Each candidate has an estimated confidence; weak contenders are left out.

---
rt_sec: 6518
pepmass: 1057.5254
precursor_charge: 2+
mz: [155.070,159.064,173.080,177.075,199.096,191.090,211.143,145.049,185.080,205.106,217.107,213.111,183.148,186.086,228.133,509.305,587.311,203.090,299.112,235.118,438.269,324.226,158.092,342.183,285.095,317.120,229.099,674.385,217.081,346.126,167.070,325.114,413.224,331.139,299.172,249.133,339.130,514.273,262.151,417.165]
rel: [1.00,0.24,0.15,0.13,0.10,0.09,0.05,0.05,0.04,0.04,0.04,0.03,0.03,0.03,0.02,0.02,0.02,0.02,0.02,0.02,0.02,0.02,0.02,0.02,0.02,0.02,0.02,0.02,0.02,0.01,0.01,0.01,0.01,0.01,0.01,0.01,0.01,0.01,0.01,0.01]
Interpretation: TDEAPMLATYSFLPIINAF (prob. 0.55)
Peaks accounted for:
mz,ion
674.39,y6
217.08,b2
346.13,b3
417.17,b4

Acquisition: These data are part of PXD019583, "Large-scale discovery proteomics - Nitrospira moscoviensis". Sample from Nitrospira moscoviensis. Conditions of this sample: run type: fraction series; strain: M-1; genome: NZ_CP011801.1; material: cells; medium: NOB mineral salts medium with nitrite; setting: membrane bioreactor, steady state; extract: soluble protein fraction, high pH reversed-phase fractionated; fraction: high pH fraction 8. Enzyme: trypsin. Source instrument: Q Exactive.